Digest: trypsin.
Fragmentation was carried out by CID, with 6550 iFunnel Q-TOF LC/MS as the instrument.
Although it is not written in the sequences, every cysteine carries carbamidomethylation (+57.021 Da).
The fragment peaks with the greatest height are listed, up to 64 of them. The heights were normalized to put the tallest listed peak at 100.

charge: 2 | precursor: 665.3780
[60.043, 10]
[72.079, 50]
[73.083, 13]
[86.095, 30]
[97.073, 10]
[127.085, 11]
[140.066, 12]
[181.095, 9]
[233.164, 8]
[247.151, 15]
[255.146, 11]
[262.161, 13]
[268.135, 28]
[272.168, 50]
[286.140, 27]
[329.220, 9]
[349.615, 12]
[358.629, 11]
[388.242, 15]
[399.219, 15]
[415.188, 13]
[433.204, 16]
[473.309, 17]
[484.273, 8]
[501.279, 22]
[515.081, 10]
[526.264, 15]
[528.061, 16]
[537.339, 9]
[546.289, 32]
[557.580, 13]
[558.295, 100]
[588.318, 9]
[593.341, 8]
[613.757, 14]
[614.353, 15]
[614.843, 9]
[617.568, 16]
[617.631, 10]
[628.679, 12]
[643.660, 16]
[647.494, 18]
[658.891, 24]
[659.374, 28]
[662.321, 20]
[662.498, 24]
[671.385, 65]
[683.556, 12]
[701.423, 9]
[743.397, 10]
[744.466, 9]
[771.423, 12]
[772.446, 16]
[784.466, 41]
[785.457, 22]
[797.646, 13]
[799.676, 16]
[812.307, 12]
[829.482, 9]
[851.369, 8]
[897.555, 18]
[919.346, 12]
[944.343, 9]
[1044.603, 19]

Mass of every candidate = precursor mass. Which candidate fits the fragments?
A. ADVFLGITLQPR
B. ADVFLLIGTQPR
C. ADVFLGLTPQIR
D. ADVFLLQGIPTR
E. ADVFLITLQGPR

ADVFLLIGTQPR, choice B. Matched b and y ions stand at 8 for A, 13 for B, 7 for C, 8 for D and 9 for E.

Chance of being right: 0.99
Peak assignments:
- 558.295: y5
- 671.385: y6
- 272.168: y2
- 72.079: immonium V
- 784.466: y7
- 546.289: b5
- 86.095: immonium L/I
- 659.374: b6
- 286.140: b3
- 501.279: y4
- 1044.603: y9
- 897.555: y8
- 473.309: int VFLL
- 772.446: b7
- 433.204: b4
- 255.146: y2-17
- 829.482: b8
- 744.466: a7